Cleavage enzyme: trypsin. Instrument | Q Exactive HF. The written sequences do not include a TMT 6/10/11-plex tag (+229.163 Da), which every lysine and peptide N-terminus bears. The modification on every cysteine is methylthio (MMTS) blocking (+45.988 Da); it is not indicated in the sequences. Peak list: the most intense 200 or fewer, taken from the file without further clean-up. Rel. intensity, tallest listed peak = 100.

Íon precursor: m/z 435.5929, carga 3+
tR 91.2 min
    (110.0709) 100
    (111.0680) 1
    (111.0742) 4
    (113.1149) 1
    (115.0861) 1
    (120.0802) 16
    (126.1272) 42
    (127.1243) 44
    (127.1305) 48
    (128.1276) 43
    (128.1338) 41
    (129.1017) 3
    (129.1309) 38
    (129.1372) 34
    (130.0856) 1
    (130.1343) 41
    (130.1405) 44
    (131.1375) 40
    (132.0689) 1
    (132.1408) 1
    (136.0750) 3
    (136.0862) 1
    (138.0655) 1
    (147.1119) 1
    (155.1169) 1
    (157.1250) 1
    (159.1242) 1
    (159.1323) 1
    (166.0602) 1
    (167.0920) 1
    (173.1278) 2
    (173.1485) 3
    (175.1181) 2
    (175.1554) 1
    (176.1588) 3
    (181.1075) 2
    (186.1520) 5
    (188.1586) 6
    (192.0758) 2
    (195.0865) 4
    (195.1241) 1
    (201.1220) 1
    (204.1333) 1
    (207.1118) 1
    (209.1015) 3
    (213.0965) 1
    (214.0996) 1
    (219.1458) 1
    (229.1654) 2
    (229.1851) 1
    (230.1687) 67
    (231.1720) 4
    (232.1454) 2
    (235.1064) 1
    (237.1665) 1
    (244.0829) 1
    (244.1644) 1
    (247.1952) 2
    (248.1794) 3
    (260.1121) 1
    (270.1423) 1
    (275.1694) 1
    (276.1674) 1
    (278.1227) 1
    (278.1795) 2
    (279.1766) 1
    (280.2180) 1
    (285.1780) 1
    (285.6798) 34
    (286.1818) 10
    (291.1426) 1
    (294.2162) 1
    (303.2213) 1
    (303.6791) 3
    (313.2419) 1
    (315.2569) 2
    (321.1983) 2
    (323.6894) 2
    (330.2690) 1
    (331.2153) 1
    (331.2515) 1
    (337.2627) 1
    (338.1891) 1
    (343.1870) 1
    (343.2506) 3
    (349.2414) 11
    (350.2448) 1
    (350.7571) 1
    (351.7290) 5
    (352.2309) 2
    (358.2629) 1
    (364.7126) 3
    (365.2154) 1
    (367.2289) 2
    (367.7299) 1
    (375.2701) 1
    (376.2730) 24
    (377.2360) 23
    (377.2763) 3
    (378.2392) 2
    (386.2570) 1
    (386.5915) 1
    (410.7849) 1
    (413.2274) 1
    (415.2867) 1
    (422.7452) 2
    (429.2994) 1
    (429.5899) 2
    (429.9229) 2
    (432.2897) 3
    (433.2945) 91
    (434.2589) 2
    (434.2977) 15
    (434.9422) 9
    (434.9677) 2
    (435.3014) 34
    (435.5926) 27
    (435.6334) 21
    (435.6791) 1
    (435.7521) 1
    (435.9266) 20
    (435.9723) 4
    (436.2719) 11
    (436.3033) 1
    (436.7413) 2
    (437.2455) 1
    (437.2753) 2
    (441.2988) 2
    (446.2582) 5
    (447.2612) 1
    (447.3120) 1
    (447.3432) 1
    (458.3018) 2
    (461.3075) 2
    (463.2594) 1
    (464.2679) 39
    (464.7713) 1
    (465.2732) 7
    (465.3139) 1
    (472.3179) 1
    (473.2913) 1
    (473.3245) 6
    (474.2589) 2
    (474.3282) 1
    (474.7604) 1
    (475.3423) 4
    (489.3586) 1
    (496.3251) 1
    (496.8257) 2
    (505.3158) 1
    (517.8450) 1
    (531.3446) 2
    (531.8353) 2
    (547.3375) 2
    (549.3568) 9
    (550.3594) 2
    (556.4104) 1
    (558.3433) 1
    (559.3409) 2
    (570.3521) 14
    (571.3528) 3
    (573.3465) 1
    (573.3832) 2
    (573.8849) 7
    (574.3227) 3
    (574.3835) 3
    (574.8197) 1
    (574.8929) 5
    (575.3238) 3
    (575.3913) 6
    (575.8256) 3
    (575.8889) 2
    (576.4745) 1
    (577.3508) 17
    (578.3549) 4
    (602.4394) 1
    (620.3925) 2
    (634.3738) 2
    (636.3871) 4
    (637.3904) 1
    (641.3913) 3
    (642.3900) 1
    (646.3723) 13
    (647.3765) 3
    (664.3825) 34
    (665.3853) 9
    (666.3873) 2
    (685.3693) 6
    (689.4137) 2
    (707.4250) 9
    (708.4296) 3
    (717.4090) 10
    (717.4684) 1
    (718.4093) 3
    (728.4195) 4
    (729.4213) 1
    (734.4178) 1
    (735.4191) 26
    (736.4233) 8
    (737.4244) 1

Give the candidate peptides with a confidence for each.
FSISAHGK
Estimated probability: 0.99
Next best: -

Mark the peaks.
imm. H 110.07
imm. H 13C 111.07
imm. F 120.08
reporter 126.13
reporter 127.12
reporter 127.13
reporter 128.13
reporter 128.13
reporter 129.13
reporter 129.14
reporter 130.13
reporter 130.14
reporter 131.14
reporter 13C 132.14
internal HG-CO 167.09
internal SI-CO 173.13
internal AH-CO 181.11
internal HG 195.09
internal SI 201.12
internal AH 209.10
cleaved tag 230.17
cleaved tag 13C 231.17
y3++ 285.68
y3++ 13C 286.18
y4++ 321.20
a1 349.24
a1 13C 350.24
y1-H2O 358.26
y5++ 364.71
y5++ 13C 365.22
y1 376.27
b1 377.24
y1 13C 377.28
b1 13C 378.24
y2-H2O 415.29
precursor-H2O+++ 429.59
precursor-H2O+++ 13C 429.92
y2 433.29
y2 13C 434.30
precursor+++ 435.59
b2-H2O 446.26
b2-H2O 13C 447.26
b2 464.27
b2 13C 465.27
a3 549.36
a3 13C 550.36
b3-H2O 559.34
y3 570.35
y3 13C 571.35
b3 577.35
b3 13C 578.35
a4 636.39
a4 13C 637.39
y4 641.39
y4 13C 642.39
b4-H2O 646.37
b4-H2O 13C 647.38
b4 664.38
b4 13C 665.39
b4 13C2 666.39
a5 707.43
a5 13C 708.43
b5-H2O 717.41
b5-H2O 13C 718.41
y5 728.42
y5 13C 729.42
b5 735.42
b5 13C 736.42
b5 13C2 737.42

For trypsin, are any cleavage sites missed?
Missed sites: 0.

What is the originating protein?
ATP-binding cassette sub-family F member 1 (Abcf1, Q6P542, Mus musculus), residues 301 to 308 (shared; other genes: 2).

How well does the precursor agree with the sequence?
Against the calculated m/z of 435.5957, the error is -6.5 ppm.

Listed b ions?
b1, b2, b3, b4 and b5.